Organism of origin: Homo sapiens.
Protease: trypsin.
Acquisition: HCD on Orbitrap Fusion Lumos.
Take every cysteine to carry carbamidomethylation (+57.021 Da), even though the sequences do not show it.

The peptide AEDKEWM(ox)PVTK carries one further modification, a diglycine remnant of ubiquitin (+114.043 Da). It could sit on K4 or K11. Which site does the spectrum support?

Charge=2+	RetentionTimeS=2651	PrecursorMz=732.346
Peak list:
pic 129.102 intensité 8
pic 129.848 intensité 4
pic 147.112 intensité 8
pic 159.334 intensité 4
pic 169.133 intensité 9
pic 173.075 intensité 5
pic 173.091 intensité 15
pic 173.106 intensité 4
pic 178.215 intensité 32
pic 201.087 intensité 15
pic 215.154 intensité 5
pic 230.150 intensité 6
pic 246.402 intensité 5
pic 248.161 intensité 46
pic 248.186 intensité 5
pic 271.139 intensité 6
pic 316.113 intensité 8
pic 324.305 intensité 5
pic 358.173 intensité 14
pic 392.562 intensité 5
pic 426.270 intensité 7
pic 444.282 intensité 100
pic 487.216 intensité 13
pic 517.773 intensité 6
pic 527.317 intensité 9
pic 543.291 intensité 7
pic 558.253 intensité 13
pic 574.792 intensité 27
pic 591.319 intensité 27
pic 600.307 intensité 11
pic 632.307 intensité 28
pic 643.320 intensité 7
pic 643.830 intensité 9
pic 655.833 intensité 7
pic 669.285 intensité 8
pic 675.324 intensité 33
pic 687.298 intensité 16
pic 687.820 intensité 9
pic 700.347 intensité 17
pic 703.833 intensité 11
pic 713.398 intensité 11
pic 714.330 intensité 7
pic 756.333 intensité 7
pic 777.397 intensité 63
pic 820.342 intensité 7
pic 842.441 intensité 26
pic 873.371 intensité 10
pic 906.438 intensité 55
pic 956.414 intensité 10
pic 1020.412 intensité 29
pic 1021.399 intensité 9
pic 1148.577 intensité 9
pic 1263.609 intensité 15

The modification is located at K4, i.e. AEDK(gg)EWM(ox)PVTK. Supporting ion data: y4 at 444.282, y6 at 777.397 and y7 at 906.438. Fit: K4, not K11.

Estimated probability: 0.99
Peaks accounted for: 129.102 (y1-H2O) | 147.112 (y1) | 173.091 (a2) | 201.087 (b2) | 230.150 (y2-H2O) | 248.161 (y2) | 316.113 (b3) | 358.173 (int(DK(gg))) | 426.270 (y4-H2O) | 444.282 (y4) | 487.216 (int(EDK(gg))) | 527.317 (y5-CH4SO) | 558.253 (b4) | 574.792 (y8^2) | 591.319 (y5) | 600.307 (y9-CH4SO^2) | 632.307 (y9^2) | 669.285 (b5-H2O) | 687.298 (b5) | 687.820 (y10-H2O^2) | 700.347 (precursor-CH4SO^2) | 713.398 (y6-CH4SO) | 777.397 (y6) | 842.441 (y7-CH4SO) | 873.371 (b6) | 906.438 (y7) | 956.414 (b7-CH4SO) | 1020.412 (b7) | 1148.577 (y8) | 1263.609 (y9)